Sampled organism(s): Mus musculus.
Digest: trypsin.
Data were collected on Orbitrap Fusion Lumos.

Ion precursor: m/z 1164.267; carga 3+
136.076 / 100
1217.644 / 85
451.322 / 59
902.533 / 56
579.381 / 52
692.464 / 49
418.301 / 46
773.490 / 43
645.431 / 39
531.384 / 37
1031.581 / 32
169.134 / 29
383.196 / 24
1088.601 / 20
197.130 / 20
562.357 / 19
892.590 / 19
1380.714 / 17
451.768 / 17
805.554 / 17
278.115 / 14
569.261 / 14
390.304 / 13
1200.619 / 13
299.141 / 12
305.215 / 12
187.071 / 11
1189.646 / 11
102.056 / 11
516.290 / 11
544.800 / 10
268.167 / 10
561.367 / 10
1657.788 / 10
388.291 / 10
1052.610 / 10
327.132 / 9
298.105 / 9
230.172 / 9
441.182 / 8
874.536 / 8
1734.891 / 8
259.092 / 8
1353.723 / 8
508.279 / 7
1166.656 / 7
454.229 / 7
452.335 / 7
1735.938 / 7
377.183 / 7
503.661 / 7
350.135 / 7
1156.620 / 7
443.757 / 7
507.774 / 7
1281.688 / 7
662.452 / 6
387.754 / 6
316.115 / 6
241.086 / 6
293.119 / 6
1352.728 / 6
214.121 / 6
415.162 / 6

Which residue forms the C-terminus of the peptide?
K, lysine.

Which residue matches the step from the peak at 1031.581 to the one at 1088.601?
It works out to 57.020, which fits glycine (G) (residue mass 57.021).

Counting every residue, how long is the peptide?
It contains 25 residues.

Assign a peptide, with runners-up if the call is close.
[+304.2071]-LLNQEEGEYYNVPVADADNC[+57.0215]SLLQK[+304.2071]
ID confidence: 99%

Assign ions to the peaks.
136.08 Y immonium, 1217.64 b8, 451.32 y1, 902.53 b5, 579.38 y2, 692.46 y3, 418.30 b1, 773.49 b4, 645.43 b3, 531.38 b2, 1031.58 b6, 169.13 int(VP-CO), 383.20 int(PVAD), 1088.60 b7, 197.13 int(VP), 562.36 y2-NH3, 892.59 y5, 1380.71 b9, 805.55 y4, 278.12 int(YN), 569.26 int(PVADAD), 390.30 a1, 1200.62 b8-NH3, 305.22 intact tag, 187.07 int(EG), 1189.65 a8, 102.06 E immonium, 268.17 int(PVA), 561.37 y2-H2O, 1657.79 b11, 1052.61 y6, 298.11 int(EEG-H2O), 441.18 int(YYN), 874.54 a5, 1734.89 y13, 259.09 int(EE), 1353.72 y9 iso1, 1166.66 y7, 454.23 int(PVADA), 377.18 int(YNV), 350.14 int(GEY), 1281.69 y8, 316.12 int(EEG), 241.09 int(EE-H2O), 1352.73 y9, 214.12 int(NV)